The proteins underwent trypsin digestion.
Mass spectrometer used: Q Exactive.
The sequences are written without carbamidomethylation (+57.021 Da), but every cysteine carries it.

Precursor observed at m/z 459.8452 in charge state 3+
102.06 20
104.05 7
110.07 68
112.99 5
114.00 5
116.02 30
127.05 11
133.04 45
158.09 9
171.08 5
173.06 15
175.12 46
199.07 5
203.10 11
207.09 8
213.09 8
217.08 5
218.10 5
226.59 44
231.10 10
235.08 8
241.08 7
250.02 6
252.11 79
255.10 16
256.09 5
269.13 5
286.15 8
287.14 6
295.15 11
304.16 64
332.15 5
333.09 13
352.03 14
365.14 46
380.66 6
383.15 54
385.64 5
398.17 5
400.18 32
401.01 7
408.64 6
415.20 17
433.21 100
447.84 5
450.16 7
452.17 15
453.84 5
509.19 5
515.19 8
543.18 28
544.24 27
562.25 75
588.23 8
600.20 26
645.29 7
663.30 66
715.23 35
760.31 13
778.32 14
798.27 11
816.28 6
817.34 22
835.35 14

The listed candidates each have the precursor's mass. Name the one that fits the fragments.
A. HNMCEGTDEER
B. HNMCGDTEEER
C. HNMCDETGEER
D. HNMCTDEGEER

The answer is HNMCGDTEEER, option B.

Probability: 0.99
Peak assignments: 433.21: y(3), 252.11: b(2), 562.25: y(4), 110.07: H immonium, 663.30: y(5), 304.16: y(2), 383.15: b(3), 365.14: b(3)-H2O, 175.12: y(1), 133.04: C(cam) immonium, 715.23: b(6), 543.18: b(4), 544.24: y(4)-H2O, 600.20: b(5), 817.34: y(7)-H2O, 102.06: E immonium, 415.20: y(3)-H2O, 173.06: internal GD, 778.32: y(6), 835.35: y(7), 760.31: y(6)-H2O, 333.09: internal CGD, 203.10: internal TE-CO, 798.27: b(7)-H2O, 231.10: internal TE, 158.09: y(1)-NH3, 213.09: internal TE-H2O, 286.15: y(2)-H2O, 515.19: a(4), 235.08: b(2)-NH3, 104.05: M immonium, 645.29: y(5)-H2O, 408.64: b(7)++, 287.14: y(2)-NH3, 380.66: y(6)-H2O++, 816.28: b(7), 453.84: precursor-H2O+++, 332.15: y(5)++, 217.08: internal DT, 199.07: internal DT-H2O